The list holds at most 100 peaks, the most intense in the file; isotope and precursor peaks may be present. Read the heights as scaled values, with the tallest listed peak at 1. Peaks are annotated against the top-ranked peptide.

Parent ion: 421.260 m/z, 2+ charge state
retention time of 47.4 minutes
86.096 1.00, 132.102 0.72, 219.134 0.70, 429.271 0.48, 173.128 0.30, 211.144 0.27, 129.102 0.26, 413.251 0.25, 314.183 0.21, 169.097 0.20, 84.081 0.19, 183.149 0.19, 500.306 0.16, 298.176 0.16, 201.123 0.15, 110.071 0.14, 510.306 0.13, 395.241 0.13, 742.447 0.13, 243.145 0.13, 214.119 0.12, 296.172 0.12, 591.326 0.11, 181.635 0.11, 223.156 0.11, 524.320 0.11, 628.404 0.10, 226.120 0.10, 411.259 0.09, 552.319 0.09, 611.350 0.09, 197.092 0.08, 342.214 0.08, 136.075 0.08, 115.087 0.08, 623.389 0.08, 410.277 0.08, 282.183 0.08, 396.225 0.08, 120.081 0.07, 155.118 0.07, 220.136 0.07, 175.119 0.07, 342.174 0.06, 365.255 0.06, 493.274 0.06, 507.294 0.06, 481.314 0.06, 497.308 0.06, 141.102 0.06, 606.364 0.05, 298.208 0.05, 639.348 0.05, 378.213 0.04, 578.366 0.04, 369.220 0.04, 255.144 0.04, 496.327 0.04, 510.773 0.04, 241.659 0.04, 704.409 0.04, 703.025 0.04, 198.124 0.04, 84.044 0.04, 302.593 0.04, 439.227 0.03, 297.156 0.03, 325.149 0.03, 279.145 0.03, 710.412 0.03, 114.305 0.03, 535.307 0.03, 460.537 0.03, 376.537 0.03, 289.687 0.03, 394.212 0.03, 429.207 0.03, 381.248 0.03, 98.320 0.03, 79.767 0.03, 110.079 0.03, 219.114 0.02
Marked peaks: 84.081 immonium K-NH3 | 86.096 immonium L/I | 132.102 y1 | 141.102 AP-CO internal | 169.097 AP internal | 183.149 PL-CO internal | 197.092 b2-NH3 | 198.124 b4-H2O^2+ | 201.123 y2-H2O | 211.144 PL internal | 214.119 b2 | 219.134 y2 | 220.136 y2 isotope | 243.145 NK internal | 282.183 APL internal | 298.176 PLS internal | 314.183 NKA internal | 342.214 b3 | 395.241 b4-H2O | 396.225 b4-NH3 | 410.277 KAPL internal | 411.259 y4-H2O | 413.251 b4 | 429.271 y4 | 493.274 b5-NH3 | 500.306 y5 | 510.306 b5 | 606.364 b6-NH3 | 623.389 b6 | 628.404 y6 | 742.447 y7
Plausible peptides:
1. VNKAPLSL | 99%
Molecular formula: C38H68N10O11 | Explained intensity: 66% | Measured neutral mass: 840.505 Da | Order not fixed by the main ion series: none

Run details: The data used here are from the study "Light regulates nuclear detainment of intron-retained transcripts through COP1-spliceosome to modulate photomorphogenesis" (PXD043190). The biological material was derived from Arabidopsis thaliana. Experimental condition: genotype: DCS1 overexpression (YFP tag); treatment: immunoprecipitation bait DCS1 (YFP tag). The proteins underwent trypsin digestion. Fragmentation: HCD; instrument: Orbitrap Fusion.